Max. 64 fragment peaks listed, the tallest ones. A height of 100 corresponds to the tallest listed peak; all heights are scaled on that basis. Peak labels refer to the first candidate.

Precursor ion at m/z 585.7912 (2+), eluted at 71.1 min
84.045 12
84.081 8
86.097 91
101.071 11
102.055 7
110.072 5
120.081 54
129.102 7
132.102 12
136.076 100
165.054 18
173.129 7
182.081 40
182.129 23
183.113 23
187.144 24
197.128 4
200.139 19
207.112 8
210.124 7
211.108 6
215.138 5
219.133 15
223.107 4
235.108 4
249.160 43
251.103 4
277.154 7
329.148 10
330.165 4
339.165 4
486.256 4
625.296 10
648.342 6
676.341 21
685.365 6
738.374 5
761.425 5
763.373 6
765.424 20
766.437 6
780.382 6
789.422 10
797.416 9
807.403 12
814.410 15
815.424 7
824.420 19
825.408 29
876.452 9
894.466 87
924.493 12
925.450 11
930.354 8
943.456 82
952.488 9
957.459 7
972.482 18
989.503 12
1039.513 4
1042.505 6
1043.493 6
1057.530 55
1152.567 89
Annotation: 84.045 (immonium E-H2O); 86.097 (immonium L/I); 101.071 (a_1); 102.055 (immonium E); 120.081 (immonium F); 136.076 (immonium Y); 182.081 (y_1); 200.139 (a_2); 207.112 (internal SF-CO); 210.124 (b_2-H2O); 211.108 (b_2-NH3); 235.108 (internal SF); 329.148 (y_2); 339.165 (b_3-H2O); 486.256 (b_8-H2O(2+)); 625.296 (b_5-NH3); 685.365 (y_5); 738.374 (b_6-NH3); 814.410 (y_6); 824.420 (b_7-H2O); 825.408 (b_7-NH3); 925.450 (y_7-H2O); 943.456 (y_7); 972.482 (b_8-NH3); 989.503 (b_8); 1042.505 (y_8)
Best match: QVEERLSFY
ID confidence: 0.99
Modifications: none | Protein match: Nucleolar protein 56 (NOP56, O00567) | Location: 400-408 | Taxon: Homo sapiens | Precursor neutral mass: 1169.568 Da | Order taken from the database: R5-S7

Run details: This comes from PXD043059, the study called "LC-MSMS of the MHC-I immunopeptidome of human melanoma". Organism of origin: Homo sapiens. Sample conditions: extract: MHC class I immunoprecipitated peptides. Digestion: none; peptides measured without protease treatment. MS instrument: orbitrap.